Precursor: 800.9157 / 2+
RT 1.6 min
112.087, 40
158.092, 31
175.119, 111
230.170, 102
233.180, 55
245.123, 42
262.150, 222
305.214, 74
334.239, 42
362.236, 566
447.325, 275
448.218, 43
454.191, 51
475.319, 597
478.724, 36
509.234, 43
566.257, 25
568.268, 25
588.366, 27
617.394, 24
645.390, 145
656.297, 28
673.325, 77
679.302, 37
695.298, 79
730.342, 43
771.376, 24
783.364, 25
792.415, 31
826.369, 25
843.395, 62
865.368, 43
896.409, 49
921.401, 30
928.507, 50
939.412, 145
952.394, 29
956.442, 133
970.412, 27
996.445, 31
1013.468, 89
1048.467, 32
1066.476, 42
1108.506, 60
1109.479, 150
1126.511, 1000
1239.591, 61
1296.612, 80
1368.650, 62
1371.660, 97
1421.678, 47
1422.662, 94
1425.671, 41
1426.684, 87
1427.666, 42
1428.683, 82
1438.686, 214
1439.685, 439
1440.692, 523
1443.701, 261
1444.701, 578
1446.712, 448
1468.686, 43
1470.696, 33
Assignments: [(175.119, "y1 +R"), (262.150, "y2 +S"), (448.218, "y4 +GE"), (673.325, "y6 +PQ"), (730.342, "y7 +G"), (843.395, "y8 +P[+15.9949]"), (956.442, "y9 +P[+15.9949]"), (478.724, "y9(2+)"), (1013.468, "y10 +G"), (1126.511, "y11 +P[+15.9949]"), (1239.591, "y12 +L"), (362.236, "b1 +[+304.2071]-G"), (475.319, "b2 +L"), (588.366, "b3 +P[+15.9949]"), (645.390, "b4 +G"), (928.507, "b7 +P[+15.9949]P[+15.9949]G"), (158.092, "y1-NH3"), (245.123, "y2-NH3"), (656.297, "y6-NH3"), (826.369, "y8-NH3"), (939.412, "y9-NH3"), (996.445, "y10-NH3"), (1108.506, "y11-H2O"), (1109.479, "y11-NH3"), (334.239, "a1"), (447.325, "a2"), (617.394, "a4"), (454.191, "internal P[+15.9949]GP[+15.9949]P[+15.9949]G"), (509.234, "internal P[+15.9949]P[+15.9949]GPQ"), (566.257, "internal P[+15.9949]P[+15.9949]GPQG"), (112.087, "immonium R-NH3"), (305.214, "whole tag")]
Possible identities:
#1 [+304.2071]-GLP[+15.9949]GP[+15.9949]P[+15.9949]GPQGESR (fairly high, 90%)
Calculated monoisotopic mass: 1599.8177 Da
Explained intensity: 53%
From protein: Collagen alpha-1(XII) chain (COL12A1, Q99715)
Neutral mass: 1599.817 Da
Order not fixed by the main ion series: P8-Q9, G10-E11

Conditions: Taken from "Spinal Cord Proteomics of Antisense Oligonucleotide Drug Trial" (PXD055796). Material from Homo sapiens was analysed. Experimental condition: run type: fraction series; material: spinal cord tissue; extract: high-pH reversed-phase peptide fraction; fraction: 57. Digest: trypsin. Data were collected with HCD fragmentation on Orbitrap Astral.